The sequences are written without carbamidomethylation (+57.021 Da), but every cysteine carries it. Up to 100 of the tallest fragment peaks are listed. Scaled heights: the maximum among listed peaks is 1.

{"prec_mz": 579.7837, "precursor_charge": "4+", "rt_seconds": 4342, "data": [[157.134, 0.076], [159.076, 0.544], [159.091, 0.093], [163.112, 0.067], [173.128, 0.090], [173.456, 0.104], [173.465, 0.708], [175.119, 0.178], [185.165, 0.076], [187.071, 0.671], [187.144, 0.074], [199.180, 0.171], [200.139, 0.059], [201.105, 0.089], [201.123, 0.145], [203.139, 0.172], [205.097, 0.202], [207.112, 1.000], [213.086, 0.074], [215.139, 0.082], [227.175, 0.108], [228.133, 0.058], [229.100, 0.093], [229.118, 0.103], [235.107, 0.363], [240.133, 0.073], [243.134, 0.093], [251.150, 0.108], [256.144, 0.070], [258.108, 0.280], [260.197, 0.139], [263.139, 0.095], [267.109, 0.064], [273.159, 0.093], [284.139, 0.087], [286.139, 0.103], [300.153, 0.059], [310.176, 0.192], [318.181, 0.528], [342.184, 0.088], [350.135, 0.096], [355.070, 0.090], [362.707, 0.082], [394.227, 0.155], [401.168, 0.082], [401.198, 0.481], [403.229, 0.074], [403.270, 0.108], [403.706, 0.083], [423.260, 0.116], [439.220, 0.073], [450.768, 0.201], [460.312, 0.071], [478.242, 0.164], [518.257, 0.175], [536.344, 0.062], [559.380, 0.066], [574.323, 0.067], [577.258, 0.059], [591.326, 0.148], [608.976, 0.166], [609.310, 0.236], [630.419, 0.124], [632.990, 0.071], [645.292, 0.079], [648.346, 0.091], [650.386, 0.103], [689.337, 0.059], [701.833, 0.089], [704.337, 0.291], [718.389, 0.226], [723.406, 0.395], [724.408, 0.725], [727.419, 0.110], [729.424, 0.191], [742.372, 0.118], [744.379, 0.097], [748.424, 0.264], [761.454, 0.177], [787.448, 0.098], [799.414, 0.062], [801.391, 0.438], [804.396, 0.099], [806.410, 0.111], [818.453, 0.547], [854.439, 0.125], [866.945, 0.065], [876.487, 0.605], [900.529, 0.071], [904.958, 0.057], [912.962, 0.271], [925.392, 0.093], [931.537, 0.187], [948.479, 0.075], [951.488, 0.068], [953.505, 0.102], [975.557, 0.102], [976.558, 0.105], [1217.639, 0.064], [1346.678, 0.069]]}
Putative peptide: YADAAPMLHEMADLHNILYK
Posterior probability: 99%
Explained intensity: 23%; Cleavages seen: 13 of 19; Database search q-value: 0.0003; Precursor neutral mass: 2315.106 Da; Order taken from the database: Y1-A2, P6-L8, M11-D13, Y19-K20
Ions assigned:
- 207.112: a2
- 235.107: b2
- 240.133: int. AAP
- 258.108: int. ADA
- 300.153: int. ADL
- 310.176: y2
- 342.184: int. PML
- 350.135: b3
- 394.227: y6++
- 423.260: y3
- 450.768: y7++
- 536.344: y4
- 608.976: y15+++
- 609.310: y15+++ M+1
- 650.386: y5
- 742.372: y12++
- 787.448: y6
- 900.529: y7
- 912.962: y15++
- 948.479: y16++
- 1217.639: y10
- 1346.678: y11

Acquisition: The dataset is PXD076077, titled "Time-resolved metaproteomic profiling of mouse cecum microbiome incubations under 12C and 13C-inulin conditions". Mouse cecal microbial communities were incubated anaerobically in diluted medium with inulin, either unlabeled or uniformly 13C-labeled, to trace substrate assimilation into proteins by proteomic stable isotope probing. Samples were taken over a 24-hour time course (0–24 h) with biological replicates and analysed by label-free metaproteomics. The protein sample was treated with trypsin for digestion. Data were collected with HCD fragmentation on Orbitrap Fusion.